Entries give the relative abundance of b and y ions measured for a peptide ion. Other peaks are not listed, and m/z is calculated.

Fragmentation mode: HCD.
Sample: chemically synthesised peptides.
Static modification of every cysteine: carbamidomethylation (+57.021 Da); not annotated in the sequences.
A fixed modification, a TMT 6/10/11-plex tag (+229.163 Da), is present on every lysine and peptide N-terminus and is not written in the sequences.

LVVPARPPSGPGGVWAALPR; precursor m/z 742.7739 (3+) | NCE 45
175.119 290 y1
272.172 350 y2
343.254 829 b1
385.256 80 y3
433.295 50 b6(2+)
442.323 999 b2
456.293 100 y4
512.290 20 y10(2+)
527.330 100 y5
541.391 859 b3
602.374 40 b10(2+)
632.844 40 y13(2+)
638.444 20 b4
679.411 20 b12(2+)
681.370 160 y14(2+)
707.922 230 b13(2+)
709.481 80 b5
713.409 180 y6
757.456 230 b14(2+)
759.420 20 y15(2+)
812.478 30 y7
843.465 80 y17(2+)
850.496 150 b15(2+)
865.582 20 b6
869.499 70 y8
886.014 80 b16(2+)
893.000 40 y18(2+)
921.533 20 b17(2+)
926.521 100 y9
942.534 40 y19(2+)
1023.573 150 y10
1080.595 180 y11
1167.627 180 y12
1264.680 220 y13
1361.732 400 y14
1513.905 30 b14
1771.022 20 b16

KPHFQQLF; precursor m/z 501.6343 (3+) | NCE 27
166.086 235 y1
279.170 137 y2
294.218 39 b1(2+)
411.274 314 b3(2+)
484.808 255 b4(2+)
548.837 647 b5(2+)
587.428 20 b1
612.866 999 b6(2+)
669.408 216 b7(2+)

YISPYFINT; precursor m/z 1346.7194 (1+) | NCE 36
234.108 20 y2
393.234 999 b1
506.318 609 b2
593.350 659 b3
690.402 40 b4
853.466 290 b5
1000.534 150 b6
1113.618 30 b7
1227.661 10 b8

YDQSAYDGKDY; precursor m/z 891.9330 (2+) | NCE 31
393.234 200 b1
508.260 749 b2
636.319 220 b3
654.366 50 y3
711.387 999 y4
723.351 200 b4
743.883 160 b9(2+)
794.388 230 b5
801.396 859 b10(2+)
826.414 200 y5
957.452 150 b6
989.478 190 y6
1060.515 150 y7
1072.479 789 b7
1129.500 50 b8
1147.547 170 y8
1275.605 200 y9
1390.632 190 y10

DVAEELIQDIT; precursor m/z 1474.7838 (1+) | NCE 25
345.197 80 b1
444.266 100 b2
515.303 100 b3
644.345 190 b4
773.388 370 b5
886.472 689 b6
999.556 999 b7
1127.615 450 b8
1242.641 899 b9
1355.726 849 b10

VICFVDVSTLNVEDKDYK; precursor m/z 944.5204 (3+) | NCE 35
329.239 999 b1
376.276 330 y1
442.323 460 b2
506.316 659 y4(2+)
539.339 899 y2
563.829 110 y5(2+)
602.353 509 b3
628.350 110 y6(2+)
654.366 180 y3
677.885 90 y7(2+)
734.906 90 y8(2+)
749.422 420 b4
791.448 50 y9(2+)
841.972 60 y10(2+)
848.490 300 b5
885.488 110 y11(2+)
935.022 230 y12(2+)
963.517 949 b6
992.536 110 y13(2+)
1011.624 300 y4
1042.070 70 y14(2+)
1062.586 230 b7
1126.651 140 y5
1147.111 220 b16(2+)
1149.618 100 b8
1195.619 80 y16(2+)
1228.643 50 b17(2+)
1250.665 60 b9
1252.161 110 y17(2+)
1255.693 280 y6
1354.762 120 y7
1363.749 60 b10
1468.805 220 y8
1477.792 60 b11
1576.861 40 b12
1581.889 60 y9
1682.937 70 y10
1769.969 130 y11
1820.930 80 b14

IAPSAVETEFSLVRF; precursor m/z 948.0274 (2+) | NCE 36
322.187 53 y2
343.254 999 b1
414.291 880 b2
421.256 26 y3
511.344 26 b3
534.340 26 y4
598.376 66 b4
621.372 53 y5
669.413 145 b5
768.440 210 y6
865.488 66 b14(2+)
897.524 131 b7
998.531 145 y8
1127.615 145 b9
1226.642 66 y10
1274.683 13 b10
1297.679 39 y11
1361.715 26 b11
1384.711 53 y12
1481.763 421 y13
1552.801 250 y14
1573.867 13 b13

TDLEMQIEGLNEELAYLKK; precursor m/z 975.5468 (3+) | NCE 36
331.218 110 b1
367.270 70 y2(2+)
376.276 440 y1
423.812 110 y3(2+)
446.245 649 b2
505.344 220 y4(2+)
540.863 220 y5(2+)
559.329 220 b3
597.405 230 y6(2+)
661.926 160 y7(2+)
688.371 889 b4
726.447 80 y8(2+)
733.534 390 y2
783.469 160 y9(2+)
819.412 480 b5
840.011 60 y10(2+)
846.618 370 y3
868.522 190 y11(2+)
933.043 110 y12(2+)
947.471 999 b6
989.585 80 y13(2+)
1009.681 430 y4
1053.614 40 y14(2+)
1060.555 390 b7
1080.718 490 y5
1119.134 60 y15(2+)
1183.656 30 y16(2+)
1189.597 370 b8
1193.802 210 y6
1240.198 50 y17(2+)
1246.619 280 b9
1275.182 50 b18(2+)
1297.711 30 y18(2+)
1322.845 130 y7
1359.703 140 b10
1451.887 70 y8
1473.746 40 b11
1565.930 110 y9
1602.788 30 b12
1731.831 40 b13
1736.036 50 y11
1844.915 10 b14
1865.078 30 y12
1915.952 20 b15

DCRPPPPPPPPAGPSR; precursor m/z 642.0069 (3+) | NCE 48
175.119 609 y1
292.661 70 y6(2+)
331.168 400 b3(2+)
341.188 110 y7(2+)
345.197 659 b1
359.204 110 y3
379.694 999 b4(2+)
389.714 100 y8(2+)
416.225 130 y4
428.221 390 b5(2+)
438.240 90 y9(2+)
476.747 589 b6(2+)
487.262 60 y5
505.228 320 b2
525.274 809 b7(2+)
573.800 160 b8(2+)
584.315 290 y6
622.326 200 b9(2+)
661.329 70 b3
681.368 470 y7
719.379 80 b11(2+)
778.421 370 y8
875.473 270 y9
972.526 160 y10
1069.579 120 y11